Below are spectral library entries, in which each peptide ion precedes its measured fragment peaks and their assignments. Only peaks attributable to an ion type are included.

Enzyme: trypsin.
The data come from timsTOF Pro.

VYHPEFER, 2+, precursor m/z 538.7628
249.12 | 16 internal EF-CO
273.13 | 25 internal YH-CO
277.12 | 28 internal EF
287.14 | 13 y2-NH3
301.13 | 55 internal YH
304.16 | 22 y2
339.17 | 63 y5++
372.20 | 12 a3
374.17 | 17 internal PEF
382.19 | 92 b3-H2O
400.20 | 203 b3
434.20 | 43 y3-NH3
451.23 | 58 y3
503.21 | 27 internal PEFE
580.27 | 91 y4
660.30 | 73 y5-NH3
677.32 | 1000 y5
796.37 | 102 y6-H2O
814.38 | 377 y6
977.45 | 17 y7
Chance of being right: 99%